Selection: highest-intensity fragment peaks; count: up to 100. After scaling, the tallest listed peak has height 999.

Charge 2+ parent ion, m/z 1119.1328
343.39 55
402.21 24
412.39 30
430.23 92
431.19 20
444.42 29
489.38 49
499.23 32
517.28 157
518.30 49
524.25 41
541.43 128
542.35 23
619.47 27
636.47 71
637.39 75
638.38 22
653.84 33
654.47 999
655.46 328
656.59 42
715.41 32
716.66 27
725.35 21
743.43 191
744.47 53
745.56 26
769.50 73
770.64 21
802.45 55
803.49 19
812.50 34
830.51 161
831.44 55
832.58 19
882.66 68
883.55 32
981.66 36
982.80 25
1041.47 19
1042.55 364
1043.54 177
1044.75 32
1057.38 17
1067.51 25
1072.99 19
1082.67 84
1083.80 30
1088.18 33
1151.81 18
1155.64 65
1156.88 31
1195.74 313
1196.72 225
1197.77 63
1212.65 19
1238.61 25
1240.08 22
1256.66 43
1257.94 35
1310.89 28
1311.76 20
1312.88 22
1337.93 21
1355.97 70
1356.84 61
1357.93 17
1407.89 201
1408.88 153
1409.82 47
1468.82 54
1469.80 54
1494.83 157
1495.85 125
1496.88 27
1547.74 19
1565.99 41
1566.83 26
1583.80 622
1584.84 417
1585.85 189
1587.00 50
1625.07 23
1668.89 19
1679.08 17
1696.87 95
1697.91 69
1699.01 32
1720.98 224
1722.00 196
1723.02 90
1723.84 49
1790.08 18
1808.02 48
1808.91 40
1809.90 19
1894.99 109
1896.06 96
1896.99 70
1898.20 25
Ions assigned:
* 654.47 = y6
* 1583.80 = b13
* 1584.84 = b13 13C
* 1042.55 = b8
* 655.46 = y6 13C
* 1195.74 = y11
* 1196.72 = y11 13C
* 1720.98 = y16
* 1407.89 = y13
* 1722.00 = y16 13C
* 743.43 = b5
* 1043.54 = b8 13C
* 830.51 = b6
* 517.28 = b3
* 1494.83 = y14
* 1408.88 = y13 13C
* 541.43 = y5
* 1495.85 = y14 13C
* 1894.99 = y18
* 1896.06 = y18 13C
* 1696.87 = b14
* 430.23 = b2
* 1082.67 = y10
* 637.39 = y6-NH3
* 769.50 = y7
* 636.47 = y6-H2O
* 1697.91 = b14 13C
* 882.66 = y8
* 1155.64 = b9
* 343.39 = b1
* 802.45 = a6
* 831.44 = b6 13C
* 1469.80 = b12 13C
* 1468.82 = b12
* 744.47 = b5 13C
* 489.38 = a3
* 518.30 = b3 13C
* 1808.02 = y17
* 1256.66 = b10
* 524.25 = y5-NH3
* 1808.91 = y17 13C
* 981.66 = y9
* 499.23 = b3-H2O
* 883.55 = y8 13C
* 715.41 = a5
* 1083.80 = y10 13C
* 412.39 = b2-H2O
* 444.42 = y4
* 1310.89 = y12
* 1238.61 = b10-H2O
* 982.80 = y9 13C
* 402.21 = a2
* 542.35 = y5 13C
* 638.38 = y6-NH3 13C
* 725.35 = b5-H2O
* 770.64 = y7 13C
* 431.19 = b2 13C
* 1311.76 = y12 13C
Ranking: {"[+229.1629]-LSSPESPDLTVIDLPGIVR": "very high, 99%"}
PTMs: a TMT 6/10/11-plex tag on the N-terminus; Precursor mass error: -0.3 ppm; Intensity explained: 82%; Bond coverage: 14 of 18; Source protein: Dynamin-type G domain-containing protein (PECAL_5P09530, A0A8J2SYS0); Organism: Pelagomonas calceolata; Measured neutral mass: 2236.251 Da; Residues the ladder does not order: P4-E5, G16-R19

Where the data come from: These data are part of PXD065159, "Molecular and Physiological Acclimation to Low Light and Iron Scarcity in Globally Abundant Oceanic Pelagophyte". The biological source of the sample is Pelagomonas calceolata. Conditions of this sample: strain: CCMP1756; material: cells; medium: Aquil synthetic seawater; mixed conditions: iron replete, deplete and resupply at high and low light, day and night, plus pooled reference; fraction: 10. The digest was prepared with trypsin. Instrument: LTQ Orbitrap Velos (fragmentation by CID). Fragment m/z values are accurate only to about 0.5.